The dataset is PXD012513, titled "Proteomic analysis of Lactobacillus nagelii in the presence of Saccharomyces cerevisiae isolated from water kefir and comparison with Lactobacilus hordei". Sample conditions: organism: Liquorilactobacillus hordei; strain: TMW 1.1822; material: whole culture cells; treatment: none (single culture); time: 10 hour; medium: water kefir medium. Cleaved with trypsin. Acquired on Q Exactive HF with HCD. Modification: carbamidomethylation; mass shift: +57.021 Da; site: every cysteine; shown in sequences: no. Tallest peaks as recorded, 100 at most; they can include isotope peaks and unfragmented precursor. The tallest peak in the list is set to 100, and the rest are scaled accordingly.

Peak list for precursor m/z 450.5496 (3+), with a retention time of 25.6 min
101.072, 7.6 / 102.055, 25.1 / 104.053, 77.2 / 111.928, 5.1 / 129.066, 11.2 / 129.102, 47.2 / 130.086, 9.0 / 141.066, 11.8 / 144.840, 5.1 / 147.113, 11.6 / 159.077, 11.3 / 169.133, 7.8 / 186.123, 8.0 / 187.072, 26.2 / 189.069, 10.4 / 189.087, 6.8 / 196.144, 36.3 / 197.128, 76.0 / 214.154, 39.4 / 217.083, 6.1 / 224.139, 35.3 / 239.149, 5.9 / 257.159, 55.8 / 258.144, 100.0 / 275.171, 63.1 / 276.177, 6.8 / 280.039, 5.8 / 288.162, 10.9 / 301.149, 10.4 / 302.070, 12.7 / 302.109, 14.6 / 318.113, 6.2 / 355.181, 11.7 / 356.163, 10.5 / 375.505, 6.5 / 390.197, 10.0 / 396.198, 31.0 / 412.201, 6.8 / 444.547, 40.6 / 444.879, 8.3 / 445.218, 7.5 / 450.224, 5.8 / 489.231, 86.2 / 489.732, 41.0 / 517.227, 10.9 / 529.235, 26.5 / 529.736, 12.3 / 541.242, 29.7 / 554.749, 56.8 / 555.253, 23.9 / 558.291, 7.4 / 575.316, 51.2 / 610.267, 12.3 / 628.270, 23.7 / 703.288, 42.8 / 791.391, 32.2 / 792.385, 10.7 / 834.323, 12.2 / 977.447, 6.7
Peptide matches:
- QLMGESEGKDQK: high
Precursor mass error: -1.7 ppm
Explained intensity: 79%
Bonds covered: 7 of 11
Ions assigned: y1 (147.113), y2 (275.171), y3 (390.197), y5 (575.316), y5^2+ (288.162), y7 (791.391), y7^2+ (396.198), y9 (977.447), y9^2+ (489.231), y10^2+ (554.749), y1-18 (129.102), y1-17 (130.086), y2-18 (257.159), y2-17 (258.144), y5-17 (558.291), b2-18 (224.139), b3-18 (355.181), b3-17 (356.163), b4-18 (412.201), b5-18 (541.242), b6-18 (628.270), b10-18^2+ (529.235), a1 (101.072), a2 (214.154), p-18^3+ (444.547), internal-GE-28 (159.077), internal-GK (186.123), internal-GE (187.072), internal-MG (189.069), internal-ES-28 (189.087), internal-ES (217.083), internal-GKD (301.149), internal-MGE (318.113), E immonium (102.055), M immonium (104.053), y2 isotope (276.177), p-18^3+ isotope (444.879), p-18^3+ 2nd isotope (445.218), y9^2+ isotope (489.732), b10-18^2+ isotope (529.736), y10^2+ isotope (555.253)